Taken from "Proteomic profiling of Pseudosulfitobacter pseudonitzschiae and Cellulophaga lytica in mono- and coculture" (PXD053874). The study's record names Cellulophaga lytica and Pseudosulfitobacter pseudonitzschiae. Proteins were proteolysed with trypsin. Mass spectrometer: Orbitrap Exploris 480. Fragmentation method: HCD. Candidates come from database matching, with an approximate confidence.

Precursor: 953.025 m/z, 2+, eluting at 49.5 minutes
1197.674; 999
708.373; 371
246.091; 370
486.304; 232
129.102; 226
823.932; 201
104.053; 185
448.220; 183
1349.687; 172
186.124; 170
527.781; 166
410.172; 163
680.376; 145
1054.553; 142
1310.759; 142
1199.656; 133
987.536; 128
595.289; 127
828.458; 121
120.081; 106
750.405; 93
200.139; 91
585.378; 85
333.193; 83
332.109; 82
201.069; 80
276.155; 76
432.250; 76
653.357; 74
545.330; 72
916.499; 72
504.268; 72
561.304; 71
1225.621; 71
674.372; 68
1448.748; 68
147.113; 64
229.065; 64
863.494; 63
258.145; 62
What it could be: {"GKFDFLPIALEELGVEK": "very high"}
Formula: C90H141N19O26
Monoisotopic mass: 1904.0295 Da
Matched intensity: 56%
Bond coverage: 12 of 16
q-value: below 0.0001
Protein: Molybdopterin molybdenumtransferase (Celly_2805, F0RB45)
Residues: 249-265
Organism: Cellulophaga lytica
Precursor neutral mass: 1904.035 Da
Marked peaks:
1197.674; 999 <y11>
708.373; 371 <b6>
246.091; 370 <?>
486.304; 232 <?>
129.102; 226 <y1-H2O>
823.932; 201 <?>
104.053; 185 <?>
448.220; 183 <b4>
1349.687; 172 <?>
186.124; 170 <b2>
527.781; 166 <?>
410.172; 163 <int(FDF)>
680.376; 145 <a6>
1054.553; 142 <?>
1310.759; 142 <y12>
1199.656; 133 <?>
987.536; 128 <y9>
595.289; 127 <b5>
828.458; 121 <?>
120.081; 106 <F immonium>
750.405; 93 <?>
200.139; 91 <?>
585.378; 85 <?>
333.193; 83 <b3>
332.109; 82 <?>
201.069; 80 <?>
276.155; 76 <y2>
432.250; 76 <y4>
653.357; 74 <?>
545.330; 72 <y5>
916.499; 72 <y8>
504.268; 72 <?>
561.304; 71 <?>
1225.621; 71 <?>
674.372; 68 <y6>
1448.748; 68 <?>
147.113; 64 <y1>
229.065; 64 <?>
863.494; 63 <?>
258.145; 62 <y2-H2O>
Likely interfering peptide: EMPTVDEELLFVIDEK [z=2] - y4 504.268, y6 750.405, y7 863.494, y11 1349.687, y12 1448.748